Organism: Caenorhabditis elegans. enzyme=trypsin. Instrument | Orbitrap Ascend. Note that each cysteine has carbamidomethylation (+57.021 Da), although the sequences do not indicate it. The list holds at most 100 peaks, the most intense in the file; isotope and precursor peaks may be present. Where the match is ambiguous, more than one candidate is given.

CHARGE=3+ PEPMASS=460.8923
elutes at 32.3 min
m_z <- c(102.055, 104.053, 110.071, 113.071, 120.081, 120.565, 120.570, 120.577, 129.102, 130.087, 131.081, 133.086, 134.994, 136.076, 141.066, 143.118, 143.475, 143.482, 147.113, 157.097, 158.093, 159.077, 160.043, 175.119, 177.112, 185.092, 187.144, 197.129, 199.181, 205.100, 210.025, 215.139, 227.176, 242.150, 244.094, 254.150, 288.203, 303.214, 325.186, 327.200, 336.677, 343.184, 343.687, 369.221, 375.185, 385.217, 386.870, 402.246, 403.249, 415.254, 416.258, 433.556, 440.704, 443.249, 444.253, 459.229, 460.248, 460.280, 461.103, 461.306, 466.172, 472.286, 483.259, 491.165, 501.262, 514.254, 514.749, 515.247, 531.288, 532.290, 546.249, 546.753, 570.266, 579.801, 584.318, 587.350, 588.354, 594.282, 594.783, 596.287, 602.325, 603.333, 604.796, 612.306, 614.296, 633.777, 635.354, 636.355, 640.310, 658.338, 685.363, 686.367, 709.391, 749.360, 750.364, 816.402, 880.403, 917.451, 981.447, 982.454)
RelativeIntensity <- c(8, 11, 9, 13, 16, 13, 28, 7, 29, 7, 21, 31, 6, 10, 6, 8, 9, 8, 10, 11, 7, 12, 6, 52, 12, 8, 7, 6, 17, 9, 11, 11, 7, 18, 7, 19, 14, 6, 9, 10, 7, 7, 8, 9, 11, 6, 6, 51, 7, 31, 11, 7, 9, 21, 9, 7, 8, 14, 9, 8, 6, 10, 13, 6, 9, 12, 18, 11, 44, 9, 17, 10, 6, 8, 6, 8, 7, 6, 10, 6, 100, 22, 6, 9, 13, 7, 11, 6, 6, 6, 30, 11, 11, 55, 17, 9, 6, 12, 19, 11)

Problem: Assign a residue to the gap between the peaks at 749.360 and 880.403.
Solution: The gap is 131.043, which matches methionine (M), residue mass 131.040.

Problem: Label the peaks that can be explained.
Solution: y1 +R 175.12; y2 +I 288.20; y3 +N 402.25; y4 +E 531.29; y5 +A 602.33; y6 +M[Oxidation] 749.36; y6++ 375.19; y7 +M 880.40; y7++ 440.70; y8 +T 981.45; b2 +GT 159.08; b5 +LQT 501.26; y1-NH3 158.09; y3-NH3 385.22; y5-H2O 584.32; y6-CH4SO 685.36; y6-CH4SO++ 343.18; y7-CH4SO 816.40; y8-CH4SO 917.45; y9-H2O++ 546.25; b2-H2O 141.07; b3-H2O 254.15; b5-H2O 483.26; b6-H2O 614.30; a2 131.08; internal-TL-CO 187.14; internal-TL-H2O 197.13; internal-TL 215.14; internal-LQ 242.15; internal-EN 244.09; immonium E 102.06; immonium M 104.05; y3 M+1 403.25; y4 M+1 532.29; y9-H2O++ M+1 546.75; y5 M+1 603.33; y6-CH4SO M+1 686.37; y6 M+1 750.36; y8 M+1 982.45

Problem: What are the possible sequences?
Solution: GTLQTMM[Oxidation]AENIR (99%)

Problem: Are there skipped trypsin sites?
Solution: None were missed.

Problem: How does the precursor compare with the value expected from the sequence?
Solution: Calculated m/z 460.8919 implies an error of +1.0 ppm.